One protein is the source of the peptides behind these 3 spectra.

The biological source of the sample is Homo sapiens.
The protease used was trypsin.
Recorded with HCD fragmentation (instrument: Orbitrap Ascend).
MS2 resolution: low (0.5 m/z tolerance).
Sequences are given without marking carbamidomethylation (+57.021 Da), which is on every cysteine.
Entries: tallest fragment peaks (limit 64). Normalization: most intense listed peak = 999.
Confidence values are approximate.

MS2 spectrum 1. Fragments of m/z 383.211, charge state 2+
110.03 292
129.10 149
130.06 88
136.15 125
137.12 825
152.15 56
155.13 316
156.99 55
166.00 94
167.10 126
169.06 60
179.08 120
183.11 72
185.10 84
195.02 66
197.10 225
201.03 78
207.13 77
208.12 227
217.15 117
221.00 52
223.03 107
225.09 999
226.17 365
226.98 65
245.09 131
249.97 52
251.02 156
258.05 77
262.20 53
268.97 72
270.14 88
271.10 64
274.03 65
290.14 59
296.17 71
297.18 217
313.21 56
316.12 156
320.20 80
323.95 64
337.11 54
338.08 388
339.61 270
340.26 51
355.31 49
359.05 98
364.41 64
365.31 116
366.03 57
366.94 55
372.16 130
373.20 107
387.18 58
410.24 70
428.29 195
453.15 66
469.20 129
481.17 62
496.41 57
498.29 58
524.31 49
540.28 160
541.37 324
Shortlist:
1. SHIMAAK[+8.0142] (secure, 99%)
Peak identities:
110.03 292 immonium H
129.10 149 ?
130.06 88 ?
136.15 125 ?
137.12 825 y1-H2O
152.15 56 ?
155.13 316 y1
156.99 55 ?
166.00 94 ?
167.10 126 ?
169.06 60 ?
179.08 120 ?
183.11 72 ?
185.10 84 ?
195.02 66 ?
197.10 225 a2
201.03 78 ?
207.13 77 b2-H2O
208.12 227 y2-H2O or b2-NH3
217.15 117 ?
221.00 52 ?
223.03 107 ?
225.09 999 b2
226.17 365 y2
226.98 65 ?
245.09 131 ?
249.97 52 ?
251.02 156 ?
258.05 77 ?
262.20 53 ?
268.97 72 ?
270.14 88 ?
271.10 64 ?
274.03 65 ?
290.14 59 ?
296.17 71 ?
297.18 217 y3
313.21 56 ?
316.12 156 ?
320.20 80 b3-H2O
323.95 64 ?
337.11 54 ?
338.08 388 b3
339.61 270 ?
340.26 51 ?
355.31 49 ?
359.05 98 ?
364.41 64 ?
365.31 116 ?
366.03 57 ?
366.94 55 ?
372.16 130 ?
373.20 107 ?
387.18 58 ?
410.24 70 ?
428.29 195 y4
453.15 66 ?
469.20 129 b4
481.17 62 ?
496.41 57 ?
498.29 58 ?
524.31 49 y5-NH3
540.28 160 b5
541.37 324 y5

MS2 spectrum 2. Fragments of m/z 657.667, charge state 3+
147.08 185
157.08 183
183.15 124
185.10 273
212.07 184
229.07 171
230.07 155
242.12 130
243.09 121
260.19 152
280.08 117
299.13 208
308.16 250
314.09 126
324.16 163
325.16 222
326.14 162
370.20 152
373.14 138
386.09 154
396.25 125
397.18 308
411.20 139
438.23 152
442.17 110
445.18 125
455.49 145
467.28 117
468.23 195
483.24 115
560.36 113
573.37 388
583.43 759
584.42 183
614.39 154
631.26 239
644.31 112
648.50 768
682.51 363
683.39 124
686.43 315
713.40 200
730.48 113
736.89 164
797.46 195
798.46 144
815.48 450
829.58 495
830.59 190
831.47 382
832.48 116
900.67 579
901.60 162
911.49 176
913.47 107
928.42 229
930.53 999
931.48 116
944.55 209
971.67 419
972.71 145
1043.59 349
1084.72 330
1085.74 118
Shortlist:
1. QMAEIAVNAVLTVADMER[+10.0083] (secure, 99%)
Peak identities:
147.08 185 ?
157.08 183 ?
183.15 124 ?
185.10 273 y1
212.07 184 ?
229.07 171 ?
230.07 155 ?
242.12 130 b2-H2O
243.09 121 ?
260.19 152 b2
280.08 117 ?
299.13 208 ?
308.16 250 ?
314.09 126 y2 or b3-NH3
324.16 163 ?
325.16 222 ?
326.14 162 ?
370.20 152 ?
373.14 138 ?
386.09 154 ?
396.25 125 ?
397.18 308 ?
411.20 139 ?
438.23 152 ?
442.17 110 b4-H2O
445.18 125 y3
455.49 145 ?
467.28 117 ?
468.23 195 ?
483.24 115 ?
560.36 113 y4
573.37 388 b5
583.43 759 ?
584.42 183 ?
614.39 154 ?
631.26 239 y5
644.31 112 b6
648.50 768 ?
682.51 363 ?
683.39 124 ?
686.43 315 ?
713.40 200 y6-NH3
730.48 113 y6
736.89 164 ?
797.46 195 ?
798.46 144 ?
815.48 450 ?
829.58 495 b16^2+
830.59 190 ?
831.47 382 y7
832.48 116 y7 isotope
900.67 579 ?
901.60 162 ?
911.49 176 ?
913.47 107 ?
928.42 229 b9
930.53 999 ?
931.48 116 ?
944.55 209 y8
971.67 419 ?
972.71 145 ?
1043.59 349 y9
1084.72 330 ?
1085.74 118 ?

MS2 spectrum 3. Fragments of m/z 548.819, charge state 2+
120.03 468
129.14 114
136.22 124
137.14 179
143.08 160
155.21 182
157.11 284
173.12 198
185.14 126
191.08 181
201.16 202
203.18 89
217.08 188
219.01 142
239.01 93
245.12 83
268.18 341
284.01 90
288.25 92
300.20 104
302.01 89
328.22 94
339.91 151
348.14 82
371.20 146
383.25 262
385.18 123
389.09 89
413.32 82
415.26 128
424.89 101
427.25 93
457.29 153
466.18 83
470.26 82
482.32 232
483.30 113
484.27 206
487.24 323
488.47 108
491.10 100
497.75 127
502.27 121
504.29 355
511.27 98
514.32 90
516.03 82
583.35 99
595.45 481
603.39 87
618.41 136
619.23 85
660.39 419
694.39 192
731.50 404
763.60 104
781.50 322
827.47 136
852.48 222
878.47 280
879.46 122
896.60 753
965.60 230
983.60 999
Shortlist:
1. ISDSVLVDIK[+8.0142] (secure, 99%)
Peak identities:
120.03 468 ?
129.14 114 ?
136.22 124 ?
137.14 179 y1-H2O
143.08 160 ?
155.21 182 y1
157.11 284 ?
173.12 198 a2
185.14 126 ?
191.08 181 ?
201.16 202 b2
203.18 89 ?
217.08 188 ?
219.01 142 ?
239.01 93 ?
245.12 83 ?
268.18 341 y2
284.01 90 ?
288.25 92 a3
300.20 104 ?
302.01 89 ?
328.22 94 ?
339.91 151 ?
348.14 82 ?
371.20 146 ?
383.25 262 y3
385.18 123 b4-H2O
389.09 89 ?
413.32 82 ?
415.26 128 ?
424.89 101 ?
427.25 93 ?
457.29 153 ?
466.18 83 ?
470.26 82 ?
482.32 232 y4
483.30 113 ?
484.27 206 b5-H2O
487.24 323 ?
488.47 108 ?
491.10 100 ?
497.75 127 ?
502.27 121 b5
504.29 355 ?
511.27 98 ?
514.32 90 ?
516.03 82 ?
583.35 99 ?
595.45 481 y5
603.39 87 ?
618.41 136 ?
619.23 85 ?
660.39 419 ?
694.39 192 y6
731.50 404 ?
763.60 104 ?
781.50 322 y7
827.47 136 ?
852.48 222 ?
878.47 280 ?
879.46 122 ?
896.60 753 y8
965.60 230 y9-H2O
983.60 999 y9

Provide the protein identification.
T-complex protein 1 subunit epsilon (CCT5, P48643).

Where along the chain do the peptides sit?
SHIMAAK (36-42), ISDSVLVDIK (151-160), QMAEIAVNAVLTVADMER (184-201).

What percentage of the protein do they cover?
They account for 35 of the protein's 541 residues (6%).